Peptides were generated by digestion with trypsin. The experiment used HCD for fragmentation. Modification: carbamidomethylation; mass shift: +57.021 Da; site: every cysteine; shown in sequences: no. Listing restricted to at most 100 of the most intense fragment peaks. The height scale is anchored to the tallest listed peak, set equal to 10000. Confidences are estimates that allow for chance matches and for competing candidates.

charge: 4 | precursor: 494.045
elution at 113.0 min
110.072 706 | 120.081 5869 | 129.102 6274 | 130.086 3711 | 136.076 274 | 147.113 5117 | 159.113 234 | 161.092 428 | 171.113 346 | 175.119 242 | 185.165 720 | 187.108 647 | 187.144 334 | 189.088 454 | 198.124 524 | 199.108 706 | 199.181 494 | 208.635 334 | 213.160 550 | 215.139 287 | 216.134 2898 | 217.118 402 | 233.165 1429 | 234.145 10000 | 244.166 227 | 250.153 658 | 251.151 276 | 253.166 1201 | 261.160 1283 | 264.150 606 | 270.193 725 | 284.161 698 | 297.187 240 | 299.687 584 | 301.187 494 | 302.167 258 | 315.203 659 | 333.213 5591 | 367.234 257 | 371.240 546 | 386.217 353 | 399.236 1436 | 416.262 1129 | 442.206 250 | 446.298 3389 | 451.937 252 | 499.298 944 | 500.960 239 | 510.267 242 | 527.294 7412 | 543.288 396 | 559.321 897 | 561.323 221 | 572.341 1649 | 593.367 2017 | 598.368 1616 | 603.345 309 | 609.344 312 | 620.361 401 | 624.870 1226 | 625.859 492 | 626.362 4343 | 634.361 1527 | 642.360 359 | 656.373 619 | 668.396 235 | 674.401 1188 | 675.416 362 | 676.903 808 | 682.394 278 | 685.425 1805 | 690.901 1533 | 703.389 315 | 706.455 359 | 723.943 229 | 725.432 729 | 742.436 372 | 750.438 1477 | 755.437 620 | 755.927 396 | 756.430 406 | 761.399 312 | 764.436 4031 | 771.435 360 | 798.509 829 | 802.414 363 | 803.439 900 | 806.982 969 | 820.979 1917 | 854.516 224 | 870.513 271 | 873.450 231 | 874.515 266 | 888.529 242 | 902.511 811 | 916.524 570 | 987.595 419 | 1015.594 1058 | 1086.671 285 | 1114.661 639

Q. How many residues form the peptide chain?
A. It has 16 residues.

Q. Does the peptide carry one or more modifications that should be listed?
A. No, nothing to report.

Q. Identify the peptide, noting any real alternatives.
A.
1. LREQVVKREELFIVSK - 0.99

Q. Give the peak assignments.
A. 234.15 y2; 527.29 b4; 129.10 y1-18; 120.08 immonium F; 333.21 y3; 147.11 y1; 626.36 b5; 764.44 b12^2; 130.09 y1-17; 446.30 y4; 216.13 y2-18; 593.37 y5; 820.98 b13^2; 598.37 a5; 690.90 b11^2; 634.36 b10^2; 399.24 b3; 233.17 int LF-28; 261.16 int LF; 624.87 y10^2; 253.17 b2-17; 674.40 y11^2; 499.30 a4; 725.43 b6; 270.19 b2; 185.17 int IV-28; 315.20 y3-18; 187.11 int VS; 755.44 b12-18^2; 264.15 b4^2; 213.16 int IV; 371.24 a3; 756.43 b12-17^2 isotope; 217.12 y2-17; 755.93 b12-17^2; 543.29 int KREE; 706.46 y6; 215.14 y4-17^2; 682.39 b11-17^2; 870.51 b14^2; 510.27 b4-17; 297.19 y5^2; 159.11 int VS-28; 723.94 y12^2; 561.32 b9-17^2